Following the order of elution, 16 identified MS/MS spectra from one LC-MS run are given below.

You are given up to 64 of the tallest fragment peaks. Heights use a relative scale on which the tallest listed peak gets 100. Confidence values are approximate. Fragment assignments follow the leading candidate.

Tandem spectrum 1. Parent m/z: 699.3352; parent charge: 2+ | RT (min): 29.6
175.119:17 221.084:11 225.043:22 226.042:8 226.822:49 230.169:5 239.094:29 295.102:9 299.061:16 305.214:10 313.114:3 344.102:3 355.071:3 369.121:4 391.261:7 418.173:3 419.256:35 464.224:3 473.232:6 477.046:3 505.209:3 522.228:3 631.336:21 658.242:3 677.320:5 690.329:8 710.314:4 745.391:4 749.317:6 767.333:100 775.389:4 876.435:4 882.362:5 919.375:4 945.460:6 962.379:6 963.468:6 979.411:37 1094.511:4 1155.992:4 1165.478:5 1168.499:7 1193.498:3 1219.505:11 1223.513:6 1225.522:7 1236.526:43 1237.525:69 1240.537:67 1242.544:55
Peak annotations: 175.119 y1, 305.214 whole tag, 391.261 a1, 418.173 y3-NH3, 419.256 b1, 505.209 y4-NH3, 522.228 y4, 631.336 b3, 690.329 prec-H2O^2, 710.314 y6, 749.317 y7-H2O, 767.333 y7, 775.389 b5, 876.435 b6, 882.362 y8, 945.460 b7-H2O, 962.379 y9-NH3, 963.468 b7, 979.411 y9, 1094.511 b8
Candidate peptides: {"[TMTpro]-NPDGSTSMER": "99%"}
Intensity explained: 38%
Stretches of unproven order: none

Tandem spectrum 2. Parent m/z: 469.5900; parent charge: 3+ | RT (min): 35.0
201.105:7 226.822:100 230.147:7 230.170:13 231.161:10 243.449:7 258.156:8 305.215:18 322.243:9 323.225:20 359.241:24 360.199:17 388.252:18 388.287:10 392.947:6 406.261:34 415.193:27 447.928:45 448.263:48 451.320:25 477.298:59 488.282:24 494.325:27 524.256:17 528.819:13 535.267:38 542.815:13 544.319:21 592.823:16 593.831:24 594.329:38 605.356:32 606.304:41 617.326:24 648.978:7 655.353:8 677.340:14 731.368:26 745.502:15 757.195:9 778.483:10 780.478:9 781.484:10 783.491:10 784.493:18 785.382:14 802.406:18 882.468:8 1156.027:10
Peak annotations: 305.215 whole tag, 359.241 y3, 406.261 b1, 477.298 b2, 488.282 y4, 605.356 b3, 617.326 y5, 731.368 y6, 785.382 y7-NH3, 802.406 y7
Candidate peptides: {"[TMTpro]-TAQANEEALR": "99%"}
Intensity explained: 27%
Stretches of unproven order: A8-R10

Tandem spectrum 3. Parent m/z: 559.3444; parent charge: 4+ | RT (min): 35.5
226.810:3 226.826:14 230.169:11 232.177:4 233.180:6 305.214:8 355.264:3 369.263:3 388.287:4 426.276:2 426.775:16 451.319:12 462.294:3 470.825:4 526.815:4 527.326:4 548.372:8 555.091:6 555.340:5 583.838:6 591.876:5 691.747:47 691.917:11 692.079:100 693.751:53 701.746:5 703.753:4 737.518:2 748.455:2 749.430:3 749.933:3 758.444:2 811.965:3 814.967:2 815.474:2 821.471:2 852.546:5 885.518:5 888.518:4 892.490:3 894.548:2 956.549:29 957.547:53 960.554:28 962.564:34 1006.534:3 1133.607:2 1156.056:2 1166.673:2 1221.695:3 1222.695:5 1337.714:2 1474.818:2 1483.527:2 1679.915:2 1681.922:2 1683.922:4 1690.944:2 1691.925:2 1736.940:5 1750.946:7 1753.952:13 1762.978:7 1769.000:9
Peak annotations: 305.214 whole tag, 369.263 b1^2, 426.775 b2^2, 451.319 y1, 462.294 b3^2, 470.825 y3^2, 526.815 b4^2, 555.091 prec-NH3^4, 555.340 prec-NH3^4 iso1, 583.838 b5^2, 591.876 y5^2, 691.917 y7^2, 737.518 b1, 749.430 y8^2, 749.933 y8^2 iso1, 852.546 b2, 1166.673 b5
Candidate peptides: {"[TMTpro]-K[TMTpro]DAENQGK[TMTpro]K[TMTpro]": "90%"}
Intensity explained: 16%
Stretches of unproven order: G7-K8

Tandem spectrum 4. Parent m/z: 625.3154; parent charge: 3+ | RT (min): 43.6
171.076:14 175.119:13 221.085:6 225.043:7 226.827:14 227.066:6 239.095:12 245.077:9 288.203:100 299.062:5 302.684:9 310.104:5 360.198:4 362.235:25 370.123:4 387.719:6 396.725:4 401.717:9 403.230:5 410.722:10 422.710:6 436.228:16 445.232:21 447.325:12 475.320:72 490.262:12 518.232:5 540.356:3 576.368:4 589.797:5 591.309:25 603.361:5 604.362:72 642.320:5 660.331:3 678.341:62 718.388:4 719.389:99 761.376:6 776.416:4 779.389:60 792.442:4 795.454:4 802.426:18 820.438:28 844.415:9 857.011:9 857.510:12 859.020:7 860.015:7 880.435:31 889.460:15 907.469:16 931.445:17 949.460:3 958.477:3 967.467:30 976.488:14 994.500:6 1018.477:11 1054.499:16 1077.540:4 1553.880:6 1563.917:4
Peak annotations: 175.119 y1, 227.066 int(ED-H2O), 245.077 int(ED), 288.203 y2, 362.235 b1, 403.230 y3, 447.325 a2, 475.320 b2, 490.262 y4, 576.368 a3, 591.309 y5, 604.362 b3, 660.331 y6-H2O, 678.341 y6, 719.389 b4, 761.376 y7-H2O, 779.389 y7, 792.442 a5, 802.426 b5-H2O, 820.438 b5, 880.435 y8, 889.460 b6-H2O, 907.469 b6, 949.460 y9-H2O, 967.467 y9, 976.488 b7-H2O, 994.500 b7, 1054.499 y10, 1077.540 b8-H2O
Candidate peptides: {"[TMTpro]-GIEDTSSTTSTSDLR": "99%"}
Intensity explained: 74%
Stretches of unproven order: none

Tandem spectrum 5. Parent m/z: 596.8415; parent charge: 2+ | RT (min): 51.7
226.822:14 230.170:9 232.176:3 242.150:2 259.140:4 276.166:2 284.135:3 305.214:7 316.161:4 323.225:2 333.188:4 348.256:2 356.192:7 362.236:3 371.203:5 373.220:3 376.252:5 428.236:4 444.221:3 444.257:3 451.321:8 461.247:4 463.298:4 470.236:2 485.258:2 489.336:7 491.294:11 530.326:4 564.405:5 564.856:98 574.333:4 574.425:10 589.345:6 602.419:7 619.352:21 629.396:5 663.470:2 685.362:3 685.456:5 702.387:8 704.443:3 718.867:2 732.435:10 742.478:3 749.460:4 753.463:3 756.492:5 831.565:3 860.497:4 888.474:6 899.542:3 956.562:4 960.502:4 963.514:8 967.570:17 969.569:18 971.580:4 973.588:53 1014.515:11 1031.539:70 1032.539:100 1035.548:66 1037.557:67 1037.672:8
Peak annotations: 259.140 y2-NH3, 276.166 y2, 305.214 whole tag, 316.161 y3-NH3, 333.188 y3, 444.221 y4-NH3, 461.247 y4, 463.298 a1, 491.294 b1, 574.333 y5, 619.352 b2, 685.362 y6-NH3, 702.387 y6, 704.443 a3, 732.435 b3, 860.497 b4
Candidate peptides: {"[TMTpro]-WQIQGTR": "90%"}
Intensity explained: 12%
Stretches of unproven order: T6-R7

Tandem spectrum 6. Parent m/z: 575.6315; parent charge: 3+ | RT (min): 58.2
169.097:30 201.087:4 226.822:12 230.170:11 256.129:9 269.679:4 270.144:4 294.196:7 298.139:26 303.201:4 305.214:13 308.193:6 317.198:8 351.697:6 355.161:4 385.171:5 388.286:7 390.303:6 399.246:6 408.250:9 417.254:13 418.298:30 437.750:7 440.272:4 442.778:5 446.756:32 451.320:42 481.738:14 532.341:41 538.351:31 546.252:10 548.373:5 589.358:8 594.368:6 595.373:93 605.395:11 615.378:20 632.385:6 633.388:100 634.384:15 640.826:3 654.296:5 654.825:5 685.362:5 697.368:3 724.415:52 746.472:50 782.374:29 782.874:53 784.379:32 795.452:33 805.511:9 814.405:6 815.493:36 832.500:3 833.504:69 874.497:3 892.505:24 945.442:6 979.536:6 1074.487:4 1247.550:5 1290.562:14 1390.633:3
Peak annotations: 305.214 whole tag, 351.697 y5^2, 390.303 a1, 418.298 b1, 481.738 y7^2, 546.252 y8^2, 654.296 y10^2, 654.825 b8^2, 685.362 y5-NH3, 814.405 y6-NH3, 945.442 y7-NH3, 1074.487 y8-NH3, 1290.562 y10-NH3
Candidate peptides: {"[TMTpro]-ISEEMEREIER": "90%"}
Intensity explained: 11%
Stretches of unproven order: S2-E3, M5-E6, R7-E8, I9-R11
Probable second peptide in the scan: [TMTpro]-LNTLSPAEGSK[TMTpro] (3+), giving 451.320 y1, 532.341 b2, 538.351 y2, 595.373 y3, 633.388 b3, 724.415 y4, 746.472 b4, 795.452 y5, 833.504 b5, 892.505 y6, 979.536 y7

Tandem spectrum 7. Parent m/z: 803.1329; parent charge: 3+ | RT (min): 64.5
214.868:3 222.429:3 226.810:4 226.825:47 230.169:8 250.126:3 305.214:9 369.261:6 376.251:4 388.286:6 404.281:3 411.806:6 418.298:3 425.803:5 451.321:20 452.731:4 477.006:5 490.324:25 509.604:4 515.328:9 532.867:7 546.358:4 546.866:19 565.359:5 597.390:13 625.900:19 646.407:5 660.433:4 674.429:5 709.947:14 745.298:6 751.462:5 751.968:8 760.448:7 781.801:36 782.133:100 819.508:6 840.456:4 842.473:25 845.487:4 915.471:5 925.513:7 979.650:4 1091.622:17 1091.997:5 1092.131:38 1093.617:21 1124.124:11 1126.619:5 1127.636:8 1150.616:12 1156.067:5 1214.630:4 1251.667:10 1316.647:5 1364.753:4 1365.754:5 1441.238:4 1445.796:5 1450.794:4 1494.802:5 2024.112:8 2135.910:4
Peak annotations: 305.214 whole tag, 369.261 b1^2, 425.803 b2^2, 490.324 b3^2, 515.328 y4, 546.866 b4^2, 597.390 b5^2, 625.900 b6^2, 674.429 b7^2, 709.947 b8^2, 781.801 prec-CH4SO^3, 842.473 y7, 925.513 y8-CH4SO, 979.650 b3, 1150.616 y11-CH4SO, 1214.630 y11, 1251.667 y12-CH4SO, 1364.753 y13-CH4SO, 1365.754 y13-CH4SO iso1
Candidate peptides: {"[TMTpro]-K[TMTpro]IEITGPAM[Oxidation]PTEVQLR": "99%"}
Intensity explained: 35%
Stretches of unproven order: P10-E12, V13-R16

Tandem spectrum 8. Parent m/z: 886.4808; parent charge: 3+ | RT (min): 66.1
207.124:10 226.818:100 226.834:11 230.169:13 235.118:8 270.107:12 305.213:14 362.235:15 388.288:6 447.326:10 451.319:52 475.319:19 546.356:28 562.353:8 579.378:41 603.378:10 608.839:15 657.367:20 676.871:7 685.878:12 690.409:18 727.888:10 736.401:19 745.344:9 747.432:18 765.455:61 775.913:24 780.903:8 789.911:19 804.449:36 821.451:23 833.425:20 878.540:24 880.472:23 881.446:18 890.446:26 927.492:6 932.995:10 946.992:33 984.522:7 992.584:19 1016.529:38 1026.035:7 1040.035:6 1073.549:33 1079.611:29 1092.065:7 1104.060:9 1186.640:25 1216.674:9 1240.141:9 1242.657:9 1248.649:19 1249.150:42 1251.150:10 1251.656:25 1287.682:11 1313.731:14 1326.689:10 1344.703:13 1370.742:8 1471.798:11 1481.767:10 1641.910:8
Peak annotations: 207.124 int(PH-CO), 235.118 int(PH), 270.107 int(GPD), 305.213 whole tag, 362.235 b1, 447.326 a2, 451.319 y1, 475.319 b2, 546.356 b3, 562.353 y2-NH3, 579.378 y2, 603.378 b4, 608.839 y7^2, 657.367 y8^2, 676.871 y9-H2O^2, 685.878 y9^2, 690.409 b5, 727.888 y10-NH3^2, 736.401 y10^2, 747.432 b6, 765.455 y3, 780.903 b15-H2O^2, 789.911 b15^2, 804.449 b7, 821.451 y12^2, 833.425 b16^2, 878.540 y4, 880.472 prec-H2O^3, 881.446 b17-H2O^2, 890.446 b17^2, 927.492 y14^2, 946.992 b18^2, 984.522 y16^2, 992.584 y5, 1016.529 b9, 1040.035 b19^2, 1073.549 b10, 1079.611 y6, 1092.065 y19^2, 1104.060 b20^2, 1186.640 b11, 1216.674 y7, 1287.682 b12, 1313.731 y8, 1326.689 b13-H2O, 1344.703 b13, 1370.742 y9, 1471.798 y10, 1641.910 y12
Candidate peptides: {"[TMTpro]-GLAGSGGPDGITGPHSNIWQK[TMTpro]": "99%"}
Intensity explained: 75%
Stretches of unproven order: P8-D9

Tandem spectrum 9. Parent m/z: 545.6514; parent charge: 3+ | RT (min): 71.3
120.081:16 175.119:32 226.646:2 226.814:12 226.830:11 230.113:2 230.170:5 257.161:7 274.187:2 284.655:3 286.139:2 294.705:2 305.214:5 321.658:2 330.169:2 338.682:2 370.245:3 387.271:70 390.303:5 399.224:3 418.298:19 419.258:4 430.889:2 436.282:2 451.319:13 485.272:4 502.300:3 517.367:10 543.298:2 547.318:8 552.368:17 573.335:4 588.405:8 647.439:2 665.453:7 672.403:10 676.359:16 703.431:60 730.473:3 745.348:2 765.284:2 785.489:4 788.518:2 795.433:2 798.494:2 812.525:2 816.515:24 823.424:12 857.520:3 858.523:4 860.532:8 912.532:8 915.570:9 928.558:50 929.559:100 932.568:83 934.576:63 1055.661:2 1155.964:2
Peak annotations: 120.081 imm F, 305.214 whole tag, 419.258 b1, 451.319 y1, 547.318 b2, 552.368 y2, 647.439 y3-H2O, 665.453 y3, 676.359 b3, 795.433 a4, 812.525 y4, 823.424 b4
Candidate peptides: {"[TMTpro]-NQEFFLTK[TMTpro]": "90%"}
Intensity explained: 14%
Stretches of unproven order: none
Probable second peptide in the scan: [TMTpro]-LVADLVR (2+), giving 175.119 y1, 274.187 y2, 387.271 y3, 502.300 y4, 517.367 b2, 573.335 y5, 588.405 b3, 672.403 y6, 703.431 b4, 816.515 b5

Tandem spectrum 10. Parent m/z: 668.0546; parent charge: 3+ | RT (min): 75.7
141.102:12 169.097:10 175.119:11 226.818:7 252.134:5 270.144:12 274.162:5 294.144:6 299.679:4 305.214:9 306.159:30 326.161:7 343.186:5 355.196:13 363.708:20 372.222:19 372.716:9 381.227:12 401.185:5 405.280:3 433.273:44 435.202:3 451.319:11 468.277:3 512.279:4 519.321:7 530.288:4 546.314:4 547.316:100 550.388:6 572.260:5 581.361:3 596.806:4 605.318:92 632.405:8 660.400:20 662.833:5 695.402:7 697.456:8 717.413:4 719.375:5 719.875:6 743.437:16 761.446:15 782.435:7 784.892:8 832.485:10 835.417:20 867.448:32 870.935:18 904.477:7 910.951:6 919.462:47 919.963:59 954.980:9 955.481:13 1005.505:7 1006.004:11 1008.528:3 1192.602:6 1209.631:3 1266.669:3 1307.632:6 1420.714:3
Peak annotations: 305.214 whole tag, 451.319 y1, 468.277 b1, 550.388 y2, 581.361 b2, 695.402 b3, 697.456 y3, 782.435 b4, 1008.528 b6
Candidate peptides: {"[TMTpro]-YLNSPETPVFVK[TMTpro]": "90%"}
Intensity explained: 7%
Stretches of unproven order: P5-E6, T7-V9
Probable second peptide in the scan: [TMTpro]-QNLTAPATMIDWRPVVHEMR (4+), giving 175.119 y1, 306.159 y2, 435.202 y3, 547.316 b2, 572.260 y4, 660.400 b3, 761.446 b4, 832.485 b5, 867.448 y7, 1209.631 y9

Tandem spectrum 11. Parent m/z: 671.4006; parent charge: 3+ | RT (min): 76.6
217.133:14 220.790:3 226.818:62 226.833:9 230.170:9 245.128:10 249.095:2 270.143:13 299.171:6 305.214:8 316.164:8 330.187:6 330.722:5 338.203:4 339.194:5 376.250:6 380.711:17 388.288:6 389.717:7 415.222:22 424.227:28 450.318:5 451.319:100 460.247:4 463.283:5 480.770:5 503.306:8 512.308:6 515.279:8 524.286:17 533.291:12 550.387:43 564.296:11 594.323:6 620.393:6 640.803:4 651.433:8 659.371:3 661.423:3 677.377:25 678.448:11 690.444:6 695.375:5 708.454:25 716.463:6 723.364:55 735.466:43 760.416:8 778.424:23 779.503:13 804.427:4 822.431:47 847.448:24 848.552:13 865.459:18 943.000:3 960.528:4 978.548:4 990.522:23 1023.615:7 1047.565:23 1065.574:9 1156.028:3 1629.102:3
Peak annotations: 299.171 int(IGQ), 305.214 whole tag, 451.319 y1, 550.387 y2, 564.296 b3, 659.371 b4-H2O, 661.423 y3-NH3, 677.377 b4, 678.448 y3, 735.466 y4, 760.416 b5-H2O, 778.424 b5, 847.448 b6-H2O, 848.552 y5, 865.459 b6, 960.528 b7-H2O, 978.548 b7, 1047.565 b8-H2O, 1065.574 b8
Candidate peptides: {"[TMTpro]-DGSLTSISVIGQVK[TMTpro]": "99%"}
Intensity explained: 42%
Stretches of unproven order: D1-S3
Probable second peptide in the scan: [TMTpro]-ASMEVPAPFAGTVK[TMTpro] (3+), giving 463.283 b2, 594.323 b3, 651.433 y3, 708.454 y4, 723.364 b4, 822.431 b5, 990.522 b7, 1023.615 y7

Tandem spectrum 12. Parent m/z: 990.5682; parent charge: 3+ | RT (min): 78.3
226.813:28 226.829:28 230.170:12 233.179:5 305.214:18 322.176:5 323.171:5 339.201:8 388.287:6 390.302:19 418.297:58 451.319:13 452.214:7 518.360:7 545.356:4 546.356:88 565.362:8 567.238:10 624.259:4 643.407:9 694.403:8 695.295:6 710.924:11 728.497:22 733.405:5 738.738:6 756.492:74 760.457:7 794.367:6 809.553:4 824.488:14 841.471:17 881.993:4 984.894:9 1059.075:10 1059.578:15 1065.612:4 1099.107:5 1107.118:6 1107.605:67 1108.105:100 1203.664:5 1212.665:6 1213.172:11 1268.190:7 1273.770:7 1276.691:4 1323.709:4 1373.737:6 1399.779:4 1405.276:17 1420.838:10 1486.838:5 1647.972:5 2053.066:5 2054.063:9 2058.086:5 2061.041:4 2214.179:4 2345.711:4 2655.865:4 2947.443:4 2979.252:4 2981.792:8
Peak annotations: 305.214 whole tag, 323.171 int(PPQ), 339.201 int(QPL), 390.302 a1, 418.297 b1, 451.319 y1, 452.214 int(PPQE), 518.360 a2, 546.356 b2, 565.362 y2, 567.238 int(PPQED), 624.259 int(PPQEDG), 643.407 b3, 694.403 y3, 710.924 y6^2, 728.497 a4, 756.492 b4, 760.457 y7^2, 824.488 y9^2, 841.471 y4, 881.993 y10^2, 984.894 prec-NH3^3, 1059.075 y13^2, 1059.578 y13^2 iso1, 1107.605 y14^2, 1108.105 y14^2 iso1, 1203.664 y16-H2O^2, 1212.665 y16^2, 1213.172 y16^2 iso1, 1268.190 y17-NH3^2, 1273.770 y5, 1276.691 y17^2, 1420.838 y6, 1647.972 y9, 2214.179 y14
Candidate peptides: {"[TMTpro]-IQPLPPQEDGAVFK[TMTpro]FENK[TMTpro]": "99%"}
Intensity explained: 76%
Stretches of unproven order: P6-E8, G10-A11

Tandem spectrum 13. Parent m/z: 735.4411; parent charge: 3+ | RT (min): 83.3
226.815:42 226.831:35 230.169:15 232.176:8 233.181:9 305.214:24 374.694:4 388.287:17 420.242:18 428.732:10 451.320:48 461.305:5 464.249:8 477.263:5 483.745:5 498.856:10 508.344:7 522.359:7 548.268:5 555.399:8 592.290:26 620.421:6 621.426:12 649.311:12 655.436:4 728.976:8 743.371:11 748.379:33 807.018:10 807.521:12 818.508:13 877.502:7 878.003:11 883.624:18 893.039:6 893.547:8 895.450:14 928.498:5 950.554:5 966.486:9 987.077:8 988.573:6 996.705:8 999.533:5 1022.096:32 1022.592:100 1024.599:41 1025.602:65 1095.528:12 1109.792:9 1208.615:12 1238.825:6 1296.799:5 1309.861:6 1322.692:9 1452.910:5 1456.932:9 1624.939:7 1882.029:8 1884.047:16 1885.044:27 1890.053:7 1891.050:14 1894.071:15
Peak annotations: 305.214 whole tag, 420.242 b1, 451.320 y1, 477.263 b2, 498.856 y3^2, 555.399 y4^2, 592.290 b3, 649.311 b4, 655.436 y6^2, 728.976 y7^2, 748.379 b5, 807.018 y9^2, 807.521 y9^2 iso1, 877.502 b11^2, 878.003 b11^2 iso1, 883.624 y2, 893.039 y11^2, 893.547 y11^2 iso1, 895.450 b6, 966.486 b7, 996.705 y3, 1095.528 b8, 1109.792 y4, 1208.615 b9, 1238.825 y5, 1309.861 y6, 1456.932 y7
Candidate peptides: {"[TMTpro]-DGDGVFAELLK[TMTpro]K[TMTpro]": "99%"}
Intensity explained: 37%
Stretches of unproven order: none

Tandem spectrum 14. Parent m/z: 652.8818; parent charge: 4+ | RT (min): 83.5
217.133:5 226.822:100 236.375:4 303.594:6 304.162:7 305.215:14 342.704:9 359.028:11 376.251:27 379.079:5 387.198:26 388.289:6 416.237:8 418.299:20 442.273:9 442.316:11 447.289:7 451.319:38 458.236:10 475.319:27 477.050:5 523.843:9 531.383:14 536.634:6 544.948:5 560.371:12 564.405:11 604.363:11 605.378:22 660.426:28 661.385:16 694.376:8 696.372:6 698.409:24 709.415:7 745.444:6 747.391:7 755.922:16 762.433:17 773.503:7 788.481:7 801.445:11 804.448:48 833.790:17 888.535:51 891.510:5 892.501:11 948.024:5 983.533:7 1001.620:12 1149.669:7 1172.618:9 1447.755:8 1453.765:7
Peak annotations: 305.215 whole tag, 418.299 b1, 442.316 y2^2, 451.319 y1, 523.843 y3^2, 531.383 b2, 536.634 y8^3, 605.378 y4^2, 660.426 b3, 661.385 y5-NH3^2, 698.409 y6^2, 755.922 y7^2, 773.503 b4, 804.448 y8^2, 888.535 b5, 1001.620 b6
Candidate peptides: {"[TMTpro]-ILELDIPDGEYYK[TMTpro]K[TMTpro]": "99%"}
Intensity explained: 42%
Stretches of unproven order: G9-E10

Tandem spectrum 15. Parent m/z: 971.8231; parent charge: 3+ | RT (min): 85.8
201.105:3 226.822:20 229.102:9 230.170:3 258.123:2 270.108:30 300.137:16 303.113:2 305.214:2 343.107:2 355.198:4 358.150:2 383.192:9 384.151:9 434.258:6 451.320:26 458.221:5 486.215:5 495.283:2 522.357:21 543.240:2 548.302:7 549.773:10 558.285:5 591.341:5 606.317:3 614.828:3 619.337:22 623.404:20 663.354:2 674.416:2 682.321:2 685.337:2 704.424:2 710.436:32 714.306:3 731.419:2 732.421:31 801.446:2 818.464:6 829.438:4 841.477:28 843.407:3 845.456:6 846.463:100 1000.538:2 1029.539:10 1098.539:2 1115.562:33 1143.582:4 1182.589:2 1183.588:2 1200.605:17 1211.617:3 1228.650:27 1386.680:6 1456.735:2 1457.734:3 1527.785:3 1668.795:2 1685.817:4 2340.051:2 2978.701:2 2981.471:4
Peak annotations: 201.105 int(PM-CO), 229.102 int(PM), 258.123 int(AW), 270.108 int(PGD), 300.137 int(PMA), 303.113 int(NGM), 305.214 whole tag, 358.150 int(WGN), 383.192 int(PGDL), 384.151 int(NPGD), 434.258 b1, 451.320 y1, 486.215 int(PMAW), 522.357 y2, 543.240 int(PMAWG), 548.302 b2, 591.341 a3, 619.337 b3, 623.404 y3, 685.337 y10-NH3^2, 704.424 a4, 710.436 y4, 732.421 b4, 818.464 a5, 829.438 b5-NH3, 841.477 y5, 843.407 y13^2, 846.463 b5, 1000.538 b7, 1029.539 y7, 1098.539 b8-NH3, 1115.562 b8, 1143.582 y8, 1182.589 y9-H2O, 1183.588 y20^2, 1200.605 y9, 1211.617 b9-NH3, 1228.650 b9, 1386.680 y10, 1456.735 b11, 1457.734 b11 iso1, 1527.785 b12, 1668.795 y13-NH3, 1685.817 y13
Candidate peptides: {"[TMTpro]-ENALNPGDLPMAWGNGMMSTAK[TMTpro]": "99%"}
Intensity explained: 86%
Stretches of unproven order: P6-G7, P10-M11, G16-M17

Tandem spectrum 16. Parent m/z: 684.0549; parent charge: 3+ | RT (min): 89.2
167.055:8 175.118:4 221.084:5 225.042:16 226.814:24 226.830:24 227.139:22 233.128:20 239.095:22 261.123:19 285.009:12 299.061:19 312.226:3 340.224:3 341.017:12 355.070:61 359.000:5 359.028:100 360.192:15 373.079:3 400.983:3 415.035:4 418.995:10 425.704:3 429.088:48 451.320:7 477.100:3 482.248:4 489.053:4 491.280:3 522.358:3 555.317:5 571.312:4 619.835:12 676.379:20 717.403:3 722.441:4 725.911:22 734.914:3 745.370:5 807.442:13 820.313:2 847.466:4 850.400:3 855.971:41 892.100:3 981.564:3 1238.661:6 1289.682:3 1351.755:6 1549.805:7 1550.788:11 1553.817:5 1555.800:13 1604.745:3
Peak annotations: 175.118 y1, 227.139 b2, 312.226 a3, 340.224 b3, 360.192 int(PYV), 491.280 y6^2, 555.317 y7^2, 619.835 y8^2, 676.379 y9^2, 717.403 y10-NH3^2, 725.911 y10^2, 807.442 y11^2, 847.466 y12-NH3^2, 855.971 y12^2, 981.564 y6, 1238.661 y8, 1351.755 y9
Candidate peptides: {"[Acetyl]-ALIPYVIEQTSK[TMTpro]GER": "99%"}
Intensity explained: 27%
Stretches of unproven order: A1-L2, T10-E14

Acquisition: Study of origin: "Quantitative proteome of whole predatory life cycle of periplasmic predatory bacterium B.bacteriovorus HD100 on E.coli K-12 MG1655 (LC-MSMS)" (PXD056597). Organism of origin: Bdellovibrio bacteriovorus HD100. The sample: strain: HD100 and K-12 MG1655; material: cell pellet; genotype: wild type; medium: Ca/HEPES buffer. Digest: trypsin. The peptides were measured on Orbitrap Fusion Lumos.